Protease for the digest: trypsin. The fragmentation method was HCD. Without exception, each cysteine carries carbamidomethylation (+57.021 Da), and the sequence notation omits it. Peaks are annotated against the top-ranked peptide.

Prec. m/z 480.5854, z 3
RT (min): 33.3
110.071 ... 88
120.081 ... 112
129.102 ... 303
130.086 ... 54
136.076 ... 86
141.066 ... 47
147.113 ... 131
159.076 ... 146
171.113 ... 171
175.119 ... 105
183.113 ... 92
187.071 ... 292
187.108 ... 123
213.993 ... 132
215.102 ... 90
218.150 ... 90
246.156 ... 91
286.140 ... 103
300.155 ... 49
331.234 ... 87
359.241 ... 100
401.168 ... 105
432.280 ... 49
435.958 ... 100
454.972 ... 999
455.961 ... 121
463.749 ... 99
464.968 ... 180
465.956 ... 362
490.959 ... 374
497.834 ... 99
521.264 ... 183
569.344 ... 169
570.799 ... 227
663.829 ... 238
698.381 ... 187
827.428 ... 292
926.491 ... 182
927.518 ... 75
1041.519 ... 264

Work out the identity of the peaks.
129.102	y1-H2O
827.428	y7
1041.519	y9
663.829	y12^2
570.799	y10^2
698.381	y6
521.264	y9^2
926.491	y8
171.113	b2
569.344	y5
147.113	y1
401.168	int. GEVD
286.140	int. GEV
463.749	y8^2
218.150	y2
110.071	immonium H
331.234	y3
130.086	y1-NH3
432.280	y4
300.155	b3

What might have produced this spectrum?
IGEVDVEQ[+0.9840]HTLAK, probability 99%

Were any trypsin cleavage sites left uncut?
No missed cleavages.

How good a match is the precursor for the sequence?
Error +2.8 ppm vs. calculated m/z 480.5841.

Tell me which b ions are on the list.
b2 and b3.